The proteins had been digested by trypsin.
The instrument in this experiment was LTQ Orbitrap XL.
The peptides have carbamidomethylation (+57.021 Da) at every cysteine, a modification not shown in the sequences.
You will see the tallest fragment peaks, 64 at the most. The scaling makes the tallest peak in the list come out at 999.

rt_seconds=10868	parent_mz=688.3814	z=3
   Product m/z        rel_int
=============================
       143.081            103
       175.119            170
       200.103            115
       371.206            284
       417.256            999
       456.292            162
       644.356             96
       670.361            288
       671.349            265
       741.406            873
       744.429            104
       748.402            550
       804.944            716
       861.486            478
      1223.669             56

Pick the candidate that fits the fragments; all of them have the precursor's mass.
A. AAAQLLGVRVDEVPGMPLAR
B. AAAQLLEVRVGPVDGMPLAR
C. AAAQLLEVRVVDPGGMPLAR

A.

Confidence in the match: highly likely
Labelled peaks: 741.41 y7, 804.94 y15²⁺, 748.40 y14²⁺, 861.49 y16²⁺, 670.36 y12²⁺, 371.21 y7²⁺, 175.12 y1, 456.29 y4, 200.10 AQ internal, 143.08 b2, 644.36 y6, 1223.67 b12